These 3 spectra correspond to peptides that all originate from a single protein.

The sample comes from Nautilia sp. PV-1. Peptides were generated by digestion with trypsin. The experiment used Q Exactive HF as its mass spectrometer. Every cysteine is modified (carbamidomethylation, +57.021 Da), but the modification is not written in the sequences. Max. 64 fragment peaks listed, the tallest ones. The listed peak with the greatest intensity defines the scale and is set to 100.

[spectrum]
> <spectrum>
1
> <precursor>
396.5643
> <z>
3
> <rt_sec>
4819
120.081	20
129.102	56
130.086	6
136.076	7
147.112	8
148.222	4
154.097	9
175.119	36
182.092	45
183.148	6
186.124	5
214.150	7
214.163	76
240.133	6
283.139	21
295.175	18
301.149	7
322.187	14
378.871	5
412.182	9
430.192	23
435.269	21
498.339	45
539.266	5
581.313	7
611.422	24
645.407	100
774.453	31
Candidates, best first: {"IDGKEPIIFR": "99%"}
Fragment assignments: 645.407 is y5; 175.119 is y1; 774.453 is y6; 430.192 is DGKE internal; 435.269 is y3; 120.081 is imm F; 322.187 is y2; 301.149 is DGK internal

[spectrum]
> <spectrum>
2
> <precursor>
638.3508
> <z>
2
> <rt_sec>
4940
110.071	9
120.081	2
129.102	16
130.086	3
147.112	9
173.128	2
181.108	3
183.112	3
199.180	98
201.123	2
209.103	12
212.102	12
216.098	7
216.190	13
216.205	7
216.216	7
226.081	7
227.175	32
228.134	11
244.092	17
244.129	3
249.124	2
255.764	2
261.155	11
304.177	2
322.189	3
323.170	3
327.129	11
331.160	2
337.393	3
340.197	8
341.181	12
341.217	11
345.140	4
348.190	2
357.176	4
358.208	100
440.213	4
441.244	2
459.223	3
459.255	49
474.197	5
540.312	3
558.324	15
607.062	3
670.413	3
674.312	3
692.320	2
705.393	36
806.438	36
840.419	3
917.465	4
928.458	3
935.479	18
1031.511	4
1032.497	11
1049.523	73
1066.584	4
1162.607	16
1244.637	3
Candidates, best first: {"ILNETFVTPNK": "99%"}
Fragment assignments: 358.208 is y3; 199.180 is a2; 1049.523 is y9; 459.255 is y4; 806.438 is y7; 705.393 is y6; 227.175 is b2; 935.479 is y8; 244.092 is NE internal; 1162.607 is y10; 129.102 is y1-H2O; 558.324 is y5; 341.181 is y3-NH3; 212.102 is PN internal; 261.155 is y2; 341.217 is b3; 1032.497 is y9-NH3; 327.129 is NET-H2O internal; 228.134 is LN internal; 147.112 is y1; 340.197 is y3-H2O; 226.081 is NE-H2O internal; 216.098 is NE-CO internal; 345.140 is NET internal; 1031.511 is y9-H2O; 917.465 is y8-H2O; 357.176 is LNE internal; 130.086 is y1-NH3; 540.312 is y5-H2O; 183.112 is VT-H2O internal; 244.129 is y2-NH3; 201.123 is VT internal; 441.244 is y4-H2O; 348.190 is TFV internal; 249.124 is TF internal; 120.081 is imm F; 173.128 is VT-CO internal

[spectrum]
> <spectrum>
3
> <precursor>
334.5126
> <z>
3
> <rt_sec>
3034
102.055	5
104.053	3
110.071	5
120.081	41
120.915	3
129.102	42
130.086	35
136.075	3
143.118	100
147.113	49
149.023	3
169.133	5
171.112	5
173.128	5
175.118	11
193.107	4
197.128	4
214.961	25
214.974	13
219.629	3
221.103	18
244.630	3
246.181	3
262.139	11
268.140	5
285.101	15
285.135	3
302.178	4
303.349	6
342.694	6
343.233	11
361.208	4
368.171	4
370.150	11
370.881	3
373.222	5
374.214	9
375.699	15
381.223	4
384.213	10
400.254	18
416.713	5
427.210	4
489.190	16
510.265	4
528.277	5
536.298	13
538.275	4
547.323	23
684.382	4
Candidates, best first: {"GIM(+15.99)HFGPVK": "99%"}
Fragment assignments: 143.118 is a2; 147.113 is y1; 129.102 is y1-H2O; 120.081 is imm F; 130.086 is y1-NH3; 547.323 is y5; 400.254 is y4; 489.190 is M(+15.99)HFG internal; 285.101 is M(+15.99)H internal; 343.233 is y3; 342.694 is y6^2; 171.112 is b2; 110.071 is imm H; 169.133 is PV-CO internal; 684.382 is y6; 197.128 is PV internal; 538.275 is b5-CH4SO; 246.181 is y2; 285.135 is HF internal; 104.053 is imm M

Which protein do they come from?
tRNA uridine 5-carboxymethylaminomethyl modification enzyme MnmG (mnmG, B9L7W7, Nautilia profundicola).

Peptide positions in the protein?
GIMHFGPVK (158-166), IDGKEPIIFR (393-402), ILNETFVTPNK (477-487).

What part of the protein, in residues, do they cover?
Covered: 30 of 623 residues = 5%.